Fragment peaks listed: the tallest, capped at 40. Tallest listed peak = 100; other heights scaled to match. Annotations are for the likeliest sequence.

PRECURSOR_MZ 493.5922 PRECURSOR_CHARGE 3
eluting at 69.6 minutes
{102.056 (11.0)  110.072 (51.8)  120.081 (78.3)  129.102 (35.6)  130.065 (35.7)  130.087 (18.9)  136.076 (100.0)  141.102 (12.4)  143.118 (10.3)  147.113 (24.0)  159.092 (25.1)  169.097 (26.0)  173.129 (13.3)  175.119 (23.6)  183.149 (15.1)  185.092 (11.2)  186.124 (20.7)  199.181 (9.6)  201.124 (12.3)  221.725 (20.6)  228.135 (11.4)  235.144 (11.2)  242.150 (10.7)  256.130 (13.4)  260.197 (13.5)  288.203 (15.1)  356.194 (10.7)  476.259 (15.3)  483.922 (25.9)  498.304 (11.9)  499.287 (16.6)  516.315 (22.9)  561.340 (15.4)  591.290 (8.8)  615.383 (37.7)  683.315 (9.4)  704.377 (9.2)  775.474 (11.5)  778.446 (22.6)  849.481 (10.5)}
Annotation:
m/z 147.113: y1 +K
m/z 260.197: y2 +L
m/z 516.315: y4 +QQ
m/z 615.383: y5 +V
m/z 778.446: y6 +Y
m/z 849.481: y7 +A
m/z 185.092: b2 +SP
m/z 256.130: b3 +A
m/z 129.102: y1-H2O
m/z 130.087: y1-NH3
m/z 498.304: y4-H2O
m/z 499.287: y4-NH3
m/z 683.315: b7-H2O
m/z 228.135: a3
m/z 356.194: int(VQQ)
m/z 136.076: imm(Y)
m/z 159.092: imm(W)
Proposed peptide: SPASTWAYVQQLK (very high, 99%)
PTMs: none | Theoretical neutral mass: 1477.7565 Da | Explained intensity: 46% | Bond coverage: 8 of 12 | Species: Homo sapiens | Observed mass: 1477.755 Da | Order taken from the database: S1-P2, S4-W6

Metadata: In terms of species, the sample is from Homo sapiens. Conditions of this sample: material: kidney tissue; method: LC-MS/MS, Q Exactive HF. Protease: trypsin. Which fragmentation method? HCD.